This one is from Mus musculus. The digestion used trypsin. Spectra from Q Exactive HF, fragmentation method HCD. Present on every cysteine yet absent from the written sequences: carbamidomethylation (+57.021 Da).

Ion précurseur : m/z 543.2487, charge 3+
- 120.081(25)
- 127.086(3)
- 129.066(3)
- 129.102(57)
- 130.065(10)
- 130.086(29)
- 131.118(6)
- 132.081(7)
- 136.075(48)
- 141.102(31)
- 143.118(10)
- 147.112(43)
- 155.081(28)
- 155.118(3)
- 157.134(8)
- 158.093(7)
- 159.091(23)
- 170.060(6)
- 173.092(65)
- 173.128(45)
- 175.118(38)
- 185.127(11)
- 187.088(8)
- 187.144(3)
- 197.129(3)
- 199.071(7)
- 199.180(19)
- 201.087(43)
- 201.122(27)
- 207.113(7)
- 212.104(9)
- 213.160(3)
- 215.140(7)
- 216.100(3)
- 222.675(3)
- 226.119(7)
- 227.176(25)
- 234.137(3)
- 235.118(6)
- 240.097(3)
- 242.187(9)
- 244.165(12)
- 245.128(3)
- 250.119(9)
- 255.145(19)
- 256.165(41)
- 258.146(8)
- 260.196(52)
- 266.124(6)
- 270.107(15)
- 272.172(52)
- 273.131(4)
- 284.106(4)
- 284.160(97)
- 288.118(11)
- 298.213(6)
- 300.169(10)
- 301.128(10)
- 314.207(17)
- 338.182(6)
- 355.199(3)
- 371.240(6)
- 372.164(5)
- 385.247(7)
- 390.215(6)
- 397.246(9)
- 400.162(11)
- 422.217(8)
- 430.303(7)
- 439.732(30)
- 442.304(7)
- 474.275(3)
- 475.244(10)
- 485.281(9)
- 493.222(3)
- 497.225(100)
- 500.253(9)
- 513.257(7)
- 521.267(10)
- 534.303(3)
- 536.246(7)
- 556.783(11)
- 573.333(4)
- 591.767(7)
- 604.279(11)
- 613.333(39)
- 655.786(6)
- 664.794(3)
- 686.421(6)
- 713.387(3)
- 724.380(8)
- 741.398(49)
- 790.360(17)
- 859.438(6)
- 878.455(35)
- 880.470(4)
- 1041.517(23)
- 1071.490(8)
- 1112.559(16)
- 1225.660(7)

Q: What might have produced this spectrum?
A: LWEQSGHWEHYR
Est. probability: 99%
Alternatives: none in contention

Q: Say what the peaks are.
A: a2 272.172; Imm-Y 136.075; y1 175.118; Imm-W 159.091; y5 790.360; y4 604.279; b2 300.169; y3 475.244; y8 1071.490; y1-NH3 158.093; y8++ 536.246; y9-NH3++ 591.767; y2 338.182; y10-H2O++ 655.786; y10++ 664.794